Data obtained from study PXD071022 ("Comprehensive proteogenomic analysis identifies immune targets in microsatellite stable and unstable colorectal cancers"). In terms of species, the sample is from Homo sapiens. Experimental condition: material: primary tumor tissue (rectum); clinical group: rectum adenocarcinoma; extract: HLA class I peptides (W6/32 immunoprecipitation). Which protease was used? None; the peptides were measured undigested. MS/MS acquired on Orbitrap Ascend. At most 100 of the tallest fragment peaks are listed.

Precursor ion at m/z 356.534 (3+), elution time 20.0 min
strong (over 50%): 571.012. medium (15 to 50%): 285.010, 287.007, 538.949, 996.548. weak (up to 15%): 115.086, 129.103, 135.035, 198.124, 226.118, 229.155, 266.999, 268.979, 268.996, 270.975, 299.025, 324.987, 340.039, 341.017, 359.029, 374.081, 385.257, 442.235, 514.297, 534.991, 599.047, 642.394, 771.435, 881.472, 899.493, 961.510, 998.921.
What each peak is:
229.16	y2
385.26	y3
514.30	y4
642.39	y5
771.44	y6
899.49	y7
996.55	y8
Sequence: APQEKERPL
Reliability: very strong
PTMs: none; Molecular formula: C46H78N14O15; Bonds covered: 7 of 8; Species: Homo sapiens; Neutral mass: 1066.580 Da; Order taken from the database: P8-L9